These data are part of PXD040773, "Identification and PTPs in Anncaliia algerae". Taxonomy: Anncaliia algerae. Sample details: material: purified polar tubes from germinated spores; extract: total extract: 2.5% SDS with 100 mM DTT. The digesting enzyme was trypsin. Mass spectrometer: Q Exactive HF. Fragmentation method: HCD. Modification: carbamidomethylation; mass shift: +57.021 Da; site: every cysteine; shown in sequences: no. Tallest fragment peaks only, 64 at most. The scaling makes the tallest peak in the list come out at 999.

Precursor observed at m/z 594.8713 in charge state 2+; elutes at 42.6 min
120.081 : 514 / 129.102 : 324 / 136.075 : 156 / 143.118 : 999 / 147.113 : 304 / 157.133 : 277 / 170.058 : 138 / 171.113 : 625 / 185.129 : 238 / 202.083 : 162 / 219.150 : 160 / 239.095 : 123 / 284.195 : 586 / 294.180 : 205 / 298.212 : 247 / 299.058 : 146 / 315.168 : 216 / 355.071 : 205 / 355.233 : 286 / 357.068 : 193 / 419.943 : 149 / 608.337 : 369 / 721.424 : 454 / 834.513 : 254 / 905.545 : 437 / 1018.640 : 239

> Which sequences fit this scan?
* AVIAILSNLFK (prob. 99%)

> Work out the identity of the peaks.
Imm-F 120.081; y1-H2O 129.102; a2 143.118; y1 147.113; internal IA-CO 157.133; b2 171.113; internal IA 185.129; internal SN 202.083; b3 284.195; y2 294.180; internal IAI 298.212; internal LSN 315.168; b4 355.233; y5 608.337; y6 721.424; y7 834.513; y8 905.545; y9 1018.640